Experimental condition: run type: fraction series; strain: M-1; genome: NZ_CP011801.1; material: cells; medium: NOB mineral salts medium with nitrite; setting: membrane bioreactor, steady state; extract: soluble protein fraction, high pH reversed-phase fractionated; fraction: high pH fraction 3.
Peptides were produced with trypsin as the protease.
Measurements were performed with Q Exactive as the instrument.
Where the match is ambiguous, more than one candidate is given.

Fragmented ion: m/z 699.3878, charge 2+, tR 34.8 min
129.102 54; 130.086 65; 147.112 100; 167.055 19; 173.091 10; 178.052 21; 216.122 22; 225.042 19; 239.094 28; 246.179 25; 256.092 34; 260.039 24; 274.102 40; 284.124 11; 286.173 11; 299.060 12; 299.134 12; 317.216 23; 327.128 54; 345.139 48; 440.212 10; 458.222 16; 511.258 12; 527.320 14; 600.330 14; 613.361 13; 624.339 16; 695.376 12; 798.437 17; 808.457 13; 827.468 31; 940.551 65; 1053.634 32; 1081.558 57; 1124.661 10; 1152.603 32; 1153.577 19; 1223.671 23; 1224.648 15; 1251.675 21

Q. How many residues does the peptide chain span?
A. 14 residues long.

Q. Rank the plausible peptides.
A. GDTAILARPADAVK [near certain, 99%]

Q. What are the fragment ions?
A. {"147.112": "y1", "246.179": "y2", "317.216": "y3", "600.330": "y6", "827.468": "y8", "940.551": "y9", "1053.634": "y10", "527.320": "y10 2+", "1124.661": "y11", "613.361": "y12 2+", "274.102": "b3", "345.139": "b4", "458.222": "b5", "798.437": "b8", "1081.558": "b11", "1152.603": "b12", "129.102": "y1-H2O", "130.086": "y1-NH3", "256.092": "b3-H2O", "327.128": "b4-H2O", "440.212": "b5-H2O", "173.091": "internal TA", "284.124": "internal PAD", "286.173": "internal TAI"}

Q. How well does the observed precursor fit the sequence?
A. We calculate m/z 699.3910, so the error is -4.6 ppm.

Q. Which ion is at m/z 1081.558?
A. m/z 1081.558 represents b11, namely the first 11 residues (GDTAILARPAD), charge 1+.

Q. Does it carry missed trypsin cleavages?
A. None present.

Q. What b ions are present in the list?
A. b3, b4, b5, b8, b11 and b12.